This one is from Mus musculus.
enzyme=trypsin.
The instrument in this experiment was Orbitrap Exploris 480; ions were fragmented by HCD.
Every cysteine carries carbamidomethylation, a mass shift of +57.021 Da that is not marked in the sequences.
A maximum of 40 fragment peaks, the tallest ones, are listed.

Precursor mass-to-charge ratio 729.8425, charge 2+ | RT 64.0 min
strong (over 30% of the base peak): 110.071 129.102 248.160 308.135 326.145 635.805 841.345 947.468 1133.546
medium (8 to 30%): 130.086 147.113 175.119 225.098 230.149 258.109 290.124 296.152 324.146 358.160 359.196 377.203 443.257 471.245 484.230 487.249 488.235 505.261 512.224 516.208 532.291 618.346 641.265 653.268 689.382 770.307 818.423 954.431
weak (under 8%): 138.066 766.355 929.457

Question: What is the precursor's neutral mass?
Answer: A neutral mass of 1457.670 Da follows from (m/z − 1.00728) × 2.

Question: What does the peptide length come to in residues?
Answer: Residues: 12.

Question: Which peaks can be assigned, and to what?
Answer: 110.071: imm H | 129.102: y1-H2O | 130.086: y1-NH3 | 147.113: y1 | 225.098: int. SH | 230.149: y2-H2O | 248.160: y2 | 258.109: int. QE | 296.152: int. HW-CO | 308.135: b3-H2O | 324.146: int. HW | 326.145: b3 | 377.203: y3 | 484.230: a4 | 487.249: y4-H2O | 488.235: y4-NH3 | 505.261: y4 | 512.224: b4 | 516.208: int. WEEA | 618.346: y5 | 635.805: y10++ | 641.265: b5 | 689.382: y6 | 770.307: b6 | 818.423: y7 | 841.345: b7 | 929.457: y8-H2O | 947.468: y8 | 954.431: b8 | 1133.546: y9

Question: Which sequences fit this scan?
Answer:
- TSHWEEAIQETK - 0.99

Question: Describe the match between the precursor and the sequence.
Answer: Taking 729.8466 as the calculated m/z, the error equals -5.6 ppm.